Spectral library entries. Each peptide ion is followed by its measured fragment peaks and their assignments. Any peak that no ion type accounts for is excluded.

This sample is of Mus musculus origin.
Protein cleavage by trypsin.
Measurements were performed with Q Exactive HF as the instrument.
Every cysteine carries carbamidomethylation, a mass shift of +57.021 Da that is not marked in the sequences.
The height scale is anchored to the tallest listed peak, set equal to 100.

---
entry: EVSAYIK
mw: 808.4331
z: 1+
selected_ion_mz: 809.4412
mz: [102.056, 129.102, 136.076, 147.113, 201.123, 229.118, 260.197, 316.150, 369.177, 387.187, 423.260, 522.254, 532.240, 550.250]
intensity: [9, 72, 95, 81, 24, 12, 65, 9, 100, 83, 13, 42, 37, 13]
ion: ["a1", "y1-H2O", "imm. Y", "y1", "a2", "b2", "y2", "b3", "b4-H2O", "b4", "y3", "a5", "b5-H2O", "b5"]
Confidence: 99%

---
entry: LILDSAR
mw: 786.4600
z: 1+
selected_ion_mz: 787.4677
mz: [112.087, 131.082, 157.108, 159.077, 175.119, 199.180, 203.066, 227.176, 246.157, 256.092, 274.104, 315.177, 333.188, 340.259, 342.204, 387.188, 429.238, 431.190, 448.216, 455.288, 544.273, 561.297, 769.464, 770.445]
intensity: [5, 2, 2, 8, 51, 51, 3, 45, 6, 7, 3, 5, 100, 3, 5, 7, 4, 13, 6, 4, 12, 4, 6, 9]
ion: ["imm. R-NH3", "internal SA-CO", "y1-H2O", "internal SA", "y1", "a2", "internal DS", "b2", "y2", "internal DSA-H2O", "internal DSA", "y3-H2O", "y3", "b3", "internal ILD", "internal LDSA", "internal ILDS", "y4-NH3", "y4", "b4", "y5-NH3", "y5", "parent-H2O", "parent-NH3"]
Confidence: 99%

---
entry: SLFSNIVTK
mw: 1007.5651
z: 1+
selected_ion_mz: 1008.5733
mz: [120.081, 129.102, 147.113, 173.129, 200.140, 201.123, 202.083, 213.159, 228.135, 230.150, 235.108, 248.161, 297.156, 315.166, 331.139, 347.229, 348.193, 349.150, 417.213, 435.228, 460.314, 462.235, 531.256, 532.244, 549.267, 574.358, 644.339, 645.321, 661.388, 662.354]
intensity: [100, 32, 31, 33, 21, 66, 39, 9, 27, 10, 20, 40, 10, 42, 21, 31, 46, 47, 30, 13, 20, 29, 42, 22, 34, 7, 25, 28, 8, 50]
ion: ["imm. F", "y1-H2O", "y1", "a2", "internal NI-CO", "b2", "internal SN", "internal IV", "internal NI", "y2-H2O", "internal FS", "y2", "internal SNI-H2O", "internal SNI", "internal FSN-H2O", "y3", "b3", "internal FSN", "b4-H2O", "b4", "y4", "internal LFSN", "b5-H2O", "b5-NH3", "b5", "y5", "b6-H2O", "b6-NH3", "y6", "b6"]
Confidence: 99%

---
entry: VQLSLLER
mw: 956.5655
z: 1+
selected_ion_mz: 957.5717
mz: [101.071, 102.055, 112.087, 173.129, 175.119, 199.180, 201.124, 215.139, 227.176, 228.135, 242.150, 243.133, 296.196, 304.165, 311.171, 314.208, 329.182, 341.217, 410.241, 417.243, 428.249, 513.303, 523.320, 541.338, 617.369, 939.556]
intensity: [7, 5, 4, 6, 100, 6, 18, 5, 7, 90, 14, 15, 38, 5, 17, 17, 6, 33, 42, 6, 17, 7, 9, 5, 8, 43]
ion: ["imm. Q", "imm. E", "imm. R-NH3", "internal LS-CO", "y1", "internal LL-CO", "internal LS", "internal LE-CO", "internal LL", "b2", "internal QL", "internal LE", "internal LSL-H2O", "y2", "internal QLS-H2O", "internal LSL", "internal QLS", "b3", "b4-H2O", "y3", "b4", "y4-NH3", "b5-H2O", "b5", "y5", "parent-H2O"]
Confidence: 99%

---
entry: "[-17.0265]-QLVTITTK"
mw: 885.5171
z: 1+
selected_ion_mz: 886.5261
mz: [101.071, 129.102, 147.113, 173.129, 183.113, 185.165, 187.144, 197.129, 201.124, 213.160, 215.140, 230.151, 248.160, 296.197, 298.175, 316.187, 324.193, 349.209, 407.229, 425.240, 462.294, 520.314, 563.345, 621.363, 639.373]
intensity: [3, 22, 17, 8, 13, 3, 14, 9, 19, 3, 12, 4, 15, 9, 14, 12, 25, 34, 100, 66, 5, 11, 10, 3, 4]
ion: ["imm. Q", "y1-H2O", "y1", "internal VT-CO", "internal VT-H2O", "internal LV-CO", "internal TI-CO", "a2", "internal VT", "internal LV", "internal TI", "y2-H2O", "y2", "a3", "internal TIT-H2O", "internal TIT", "b3", "y3", "b4-H2O", "b4", "y4", "b5-H2O", "y5", "b6-H2O", "b6"]
Confidence: 99%